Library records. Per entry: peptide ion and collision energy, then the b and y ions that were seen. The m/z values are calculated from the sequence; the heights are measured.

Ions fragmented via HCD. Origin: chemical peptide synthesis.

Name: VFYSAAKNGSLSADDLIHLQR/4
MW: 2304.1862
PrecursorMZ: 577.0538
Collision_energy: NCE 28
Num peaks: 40
175.119 27 y_1
247.144 309 b_2
277.164 80 y_4(2+)
303.178 37 y_2
333.706 32 y_5(2+)
389.875 5 y_10(3+)
390.248 35 y_6(2+)
410.207 27 b_3
416.262 70 y_3
427.570 6 y_11(3+)
447.761 49 y_7(2+)
469.740 3 b_9(2+)
497.239 11 b_4
505.275 39 y_8(2+)
513.256 3 b_10(2+)
540.793 66 y_9(2+)
553.320 161 y_4
556.301 34 y_15(3+)
579.980 72 y_16(3+)
584.309 158 y_10(2+)
603.659 124 y_17(3+)
632.669 401 y_18(3+)
639.314 7 b_6
640.852 41 y_11(2+)
666.405 68 y_5
684.367 26 y_12(2+)
687.024 999 y_19(3+)
712.878 40 y_13(2+)
736.047 175 y_20(3+)
769.900 72 y_14(2+)
833.947 31 y_15(2+)
869.466 21 y_16(2+)
894.516 18 y_7
904.984 24 y_17(2+)
938.473 9 b_9
948.500 26 y_18(2+)
1009.543 22 y_8
1025.505 11 b_10
1080.580 14 y_9
1167.612 15 y_10

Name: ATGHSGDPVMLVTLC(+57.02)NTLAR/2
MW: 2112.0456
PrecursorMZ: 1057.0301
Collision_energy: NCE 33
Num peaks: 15
175.119 216 y_1
367.172 305 b_4
511.226 86 b_6
626.253 733 b_7
734.361 85 y_6
822.374 107 b_9
847.445 75 y_7
942.477 119 y_17(2+)
948.493 337 y_8
970.988 81 y_18(2+)
1047.562 365 y_9
1160.646 257 y_10
1291.686 307 y_11
1487.807 999 y_13
1659.856 85 y_15

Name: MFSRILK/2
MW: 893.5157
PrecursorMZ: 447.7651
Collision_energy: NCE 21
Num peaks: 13
147.113 566 y_1
260.197 107 y_2
279.116 289 b_2
318.170 45 b_5(2+)
373.281 31 y_3
374.712 124 b_6(2+)
382.245 230 y_6(2+)
522.249 71 b_4
529.382 47 y_4
616.414 999 y_5
635.333 200 b_5
748.417 983 b_6
763.482 827 y_6

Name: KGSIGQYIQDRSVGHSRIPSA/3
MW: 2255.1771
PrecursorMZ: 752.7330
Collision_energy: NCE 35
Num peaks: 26
177.087 52 y_2
186.124 225 b_2
273.156 126 b_3
274.140 314 y_3
386.240 67 b_4
387.224 36 y_4
443.261 27 b_5
583.823 595 y_11(2+)
630.357 72 y_6
641.337 53 y_12(2+)
705.366 133 y_13(2+)
745.392 38 b_14(2+)
761.908 179 y_14(2+)
767.416 62 y_7
813.921 39 b_15(2+)
824.437 125 y_8
843.440 300 y_15(2+)
847.467 41 b_8
907.469 202 y_16(2+)
923.506 44 y_9
935.980 999 y_17(2+)
992.522 220 y_18(2+)
1010.538 113 y_10
1036.038 282 y_19(2+)
1064.548 855 y_20(2+)
1166.639 37 y_11

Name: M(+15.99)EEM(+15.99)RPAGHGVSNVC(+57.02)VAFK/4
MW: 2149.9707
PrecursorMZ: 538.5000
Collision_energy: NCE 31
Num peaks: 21
147.113 619 y_1
294.181 317 y_2
312.662 77 y_5(2+)
357.816 67 b_9(3+)
365.218 380 y_3
376.824 89 b_10(3+)
438.857 97 b_12(3+)
439.181 62 b_7(2+)
464.287 408 y_4
564.732 370 b_10(2+)
582.624 63 y_16(3+)
614.266 136 b_11(2+)
624.317 999 y_5
625.638 57 y_17(3+)
668.652 117 y_18(3+)
714.803 448 b_13(2+)
721.864 89 y_14(2+)
723.386 324 y_6
764.338 232 b_14(2+)
837.429 180 y_7
924.461 337 y_8

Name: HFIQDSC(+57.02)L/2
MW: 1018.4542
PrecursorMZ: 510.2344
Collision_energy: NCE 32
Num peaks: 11
132.102 765 y_1
263.642 250 b_4(2+)
285.135 906 b_2
292.133 733 y_2
321.156 150 b_5(2+)
364.672 110 b_6(2+)
398.219 828 b_3
526.277 710 b_4
641.304 999 b_5
728.336 503 b_6
888.367 245 b_7

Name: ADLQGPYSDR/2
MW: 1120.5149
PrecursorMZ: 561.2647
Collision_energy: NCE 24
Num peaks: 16
175.119 45 y_1
187.071 69 b_2
290.146 29 y_2
300.155 184 b_3
319.151 11 y_5(2+)
377.178 85 y_3
411.691 147 y_7(2+)
428.214 209 b_4
468.233 286 y_8(2+)
485.235 110 b_5
525.746 40 y_9(2+)
637.294 319 y_5
694.315 999 y_6
745.352 22 b_7
822.374 225 y_7
935.458 39 y_8

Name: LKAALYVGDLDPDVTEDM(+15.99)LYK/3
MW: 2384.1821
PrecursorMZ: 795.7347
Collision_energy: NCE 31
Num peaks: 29
147.113 184 y_1
242.186 140 b_2
310.176 202 y_2
313.223 49 b_3
380.242 26 b_7(2+)
384.261 200 b_4
423.260 63 y_3
458.210 51 y_7(2+)
466.266 60 b_9(2+)
497.345 234 b_5
507.744 29 y_8(2+)
570.296 130 y_4
580.322 52 b_11(2+)
613.784 980 y_10(2+)
660.408 372 b_6
685.323 228 y_5
759.476 452 b_7
786.419 31 b_15(2+)
814.365 362 y_6
816.498 68 b_8
915.413 999 y_7
931.525 402 b_9
1014.481 388 y_8
1044.609 129 b_10
1129.508 284 y_9
1159.636 595 b_11
1226.561 602 y_10
1341.588 81 y_11
1371.715 101 b_13

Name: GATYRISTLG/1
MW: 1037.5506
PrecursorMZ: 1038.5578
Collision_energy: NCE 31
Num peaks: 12
189.123 64 y_2
230.114 274 b_3
393.177 152 b_4
549.278 999 b_5
646.388 135 y_6
662.362 83 b_6
749.394 110 b_7
809.452 173 y_7
850.442 171 b_8
910.499 116 y_8
963.526 375 b_9
981.536 154 y_9

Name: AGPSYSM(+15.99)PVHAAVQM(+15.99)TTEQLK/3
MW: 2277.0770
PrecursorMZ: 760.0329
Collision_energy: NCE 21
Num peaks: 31
129.066 45 b_2
147.113 76 y_1
226.119 95 b_3
260.197 30 y_2
313.151 178 b_4
388.255 29 y_3
476.214 283 b_5
497.747 99 y_8(2+)
517.298 30 y_4
547.282 34 y_9(2+)
557.753 50 b_11(2+)
563.246 67 b_6
593.271 140 b_12(2+)
642.806 176 b_13(2+)
686.848 56 y_12(2+)
706.835 95 b_14(2+)
710.281 114 b_7
719.393 126 y_6
780.353 84 b_15(2+)
784.909 442 y_14(2+)
858.426 222 y_15(2+)
866.429 121 y_7
901.942 999 y_16(2+)
983.474 598 y_17(2+)
994.487 128 y_8
1026.990 324 y_18(2+)
1066.493 55 b_20(2+)
1075.516 89 y_19(2+)
1093.556 90 y_9
1164.593 45 y_10
1235.630 38 y_11

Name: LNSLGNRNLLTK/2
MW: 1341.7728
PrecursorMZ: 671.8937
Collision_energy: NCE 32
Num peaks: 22
147.113 621 y_1
228.134 419 b_2
248.160 999 y_2
315.166 296 b_3
361.245 221 y_3
435.233 113 b_8(2+)
491.775 174 b_9(2+)
514.814 49 y_9(2+)
558.330 264 y_10(2+)
598.841 49 b_11(2+)
615.352 296 y_11(2+)
744.473 50 y_6
755.416 162 b_7
858.516 66 y_7
869.459 230 b_8
915.537 399 y_8
982.543 440 b_9
1028.621 134 y_9
1095.627 730 b_10
1115.653 355 y_10
1196.675 198 b_11
1229.696 78 y_11

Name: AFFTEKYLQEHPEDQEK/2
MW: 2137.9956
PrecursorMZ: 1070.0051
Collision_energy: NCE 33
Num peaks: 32
147.113 18 y_1
219.113 274 b_2
276.155 23 y_2
366.181 151 b_3
404.214 144 y_3
467.229 114 b_4
519.241 162 y_4
596.271 93 b_5
648.284 59 y_5
724.366 24 b_6
745.336 999 y_6
772.373 82 y_12(2+)
810.888 16 b_13(2+)
836.894 46 y_13(2+)
868.402 22 b_14(2+)
882.395 256 y_7
887.418 290 y_14(2+)
887.430 290 b_7
932.431 51 b_15(2+)
960.952 136 y_15(2+)
996.952 92 b_16(2+)
1000.514 128 b_8
1011.438 149 y_8
1128.572 23 b_9
1139.496 127 y_9
1252.580 266 y_10
1257.615 70 b_10
1394.674 198 b_11
1415.644 259 y_11
1543.739 72 y_12
1620.769 14 b_13
1672.781 15 y_13

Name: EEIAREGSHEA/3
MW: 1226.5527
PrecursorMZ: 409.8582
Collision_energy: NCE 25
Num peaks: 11
219.098 20 y_2
259.092 18 b_2
356.156 14 y_3
393.180 287 y_7(2+)
428.699 999 y_8(2+)
443.188 11 y_4
485.241 560 y_9(2+)
500.210 28 y_5
505.239 12 b_9(2+)
549.762 53 y_10(2+)
629.253 22 y_6

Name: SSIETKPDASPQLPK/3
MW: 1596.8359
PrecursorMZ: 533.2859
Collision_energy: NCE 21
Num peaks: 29
147.113 5 y_1
175.071 274 b_2
244.166 38 y_2
288.155 53 b_3
291.684 46 y_5(2+)
323.674 6 b_6(2+)
335.200 13 y_6(2+)
417.198 44 b_4
429.714 5 b_8(2+)
465.232 9 b_9(2+)
476.759 53 y_9(2+)
508.748 24 b_10(2+)
518.246 15 b_5
540.806 52 y_10(2+)
582.361 92 y_5
591.330 310 y_11(2+)
621.304 3 b_12(2+)
646.341 12 b_6
655.851 990 y_12(2+)
669.393 18 y_6
677.846 6 b_13(2+)
712.393 999 y_13(2+)
740.430 11 y_7
755.909 78 y_14(2+)
855.457 6 y_8
858.420 4 b_8
929.457 12 b_9
952.510 59 y_9
1016.490 10 b_10